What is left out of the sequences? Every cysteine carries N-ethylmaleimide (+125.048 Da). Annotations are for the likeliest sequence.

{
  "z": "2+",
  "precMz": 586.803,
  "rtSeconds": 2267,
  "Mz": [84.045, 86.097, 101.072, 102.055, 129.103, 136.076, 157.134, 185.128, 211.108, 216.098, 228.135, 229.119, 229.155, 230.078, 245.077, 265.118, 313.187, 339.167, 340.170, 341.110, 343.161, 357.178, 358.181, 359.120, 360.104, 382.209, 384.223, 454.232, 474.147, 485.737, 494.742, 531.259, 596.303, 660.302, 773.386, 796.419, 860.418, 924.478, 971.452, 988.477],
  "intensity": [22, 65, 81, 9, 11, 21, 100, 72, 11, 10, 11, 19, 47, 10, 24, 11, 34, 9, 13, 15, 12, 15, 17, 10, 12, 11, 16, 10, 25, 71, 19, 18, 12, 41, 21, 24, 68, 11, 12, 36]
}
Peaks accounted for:
- y_3 +AQR(+10.01), 384.223
- y_4 +M(+15.99), 531.259
- y_5 +E, 660.302
- y_6 +L, 773.386
- y_8++ +QS, 494.742
- b_2 +AI, 185.128
- b_3 +Q, 313.187
- b_8, 860.418
- b_9 +Q, 988.477
- y_5-CH4SO, 596.303
- y_7-CH4SO, 796.419
- y_8-CH4SO, 924.478
- y_8-H2O++, 485.737
- b_4-H2O, 382.209
- b_9-NH3, 971.452
- a_2, 157.134
- QS internal, 216.098
- imm(E-H2O), 84.045
- imm(L/I), 86.097
- imm(Q), 101.072
- imm(E), 102.055
Proposed peptides: {"AIQSLEM(+15.99)AQR(+10.01)": "very strong, 99%"}
Explained intensity: 71% | Backbone bonds with an ion: 8 of 9 | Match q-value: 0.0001 | Protein: Nuclear pore complex protein Nup58 (Nup58, Q9VDV3) | Taxon: Drosophila melanogaster | Measured neutral mass: 1171.591 Da

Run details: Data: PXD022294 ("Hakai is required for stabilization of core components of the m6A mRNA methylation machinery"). Sample organism: Drosophila melanogaster. Recorded for this sample: strain: S2R+; material: cells; silac mix: Hakai knockdown (heavy) vs lacZ control knockdown (light), forward. Proteins were digested with trypsin. Fragmentation by HCD; spectra measured on Q Exactive Plus.